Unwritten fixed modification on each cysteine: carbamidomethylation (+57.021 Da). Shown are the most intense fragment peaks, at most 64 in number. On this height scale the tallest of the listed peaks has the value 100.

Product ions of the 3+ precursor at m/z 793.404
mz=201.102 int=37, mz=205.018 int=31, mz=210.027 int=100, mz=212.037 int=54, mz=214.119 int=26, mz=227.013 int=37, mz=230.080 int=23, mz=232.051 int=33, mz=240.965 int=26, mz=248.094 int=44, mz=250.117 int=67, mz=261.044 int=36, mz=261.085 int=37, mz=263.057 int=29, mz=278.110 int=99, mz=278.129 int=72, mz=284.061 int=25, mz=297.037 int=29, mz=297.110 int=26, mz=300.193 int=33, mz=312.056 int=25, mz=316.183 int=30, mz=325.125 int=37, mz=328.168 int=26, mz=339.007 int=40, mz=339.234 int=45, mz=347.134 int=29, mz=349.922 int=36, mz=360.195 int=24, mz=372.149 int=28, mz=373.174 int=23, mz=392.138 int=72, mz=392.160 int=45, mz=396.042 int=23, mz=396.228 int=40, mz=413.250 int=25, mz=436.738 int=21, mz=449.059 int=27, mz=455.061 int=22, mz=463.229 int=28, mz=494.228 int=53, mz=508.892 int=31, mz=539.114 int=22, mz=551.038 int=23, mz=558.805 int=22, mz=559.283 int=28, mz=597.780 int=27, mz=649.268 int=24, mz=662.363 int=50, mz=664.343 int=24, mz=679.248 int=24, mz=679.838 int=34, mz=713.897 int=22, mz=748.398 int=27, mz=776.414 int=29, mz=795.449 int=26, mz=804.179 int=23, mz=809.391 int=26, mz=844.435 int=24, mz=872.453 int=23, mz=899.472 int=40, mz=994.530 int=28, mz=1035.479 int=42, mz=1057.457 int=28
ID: NYNVSLVNVLNLEDEPFDRK
Est. probability: 90%
Chemical formula: C105H164N28O35 | Calculated monoisotopic mass: 2377.1914 Da | Protein's organism: Saccharomyces cerevisiae | Observed mass: 2377.190 Da
Fragment ions:
a2+ 250.12
b2-NH3+ 261.09
b2+ 278.11
b3+ 392.16
y5+ 662.36
y11-NH3++ 679.84
y14++ 844.44
y8+ 1035.48

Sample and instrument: Sample from Saccharomyces cerevisiae. The peptides come from proteins digested with trypsin. The experiment used impact II as its mass spectrometer. Fragment peaks have been charge-reduced to 1+ wherever their charge could be determined.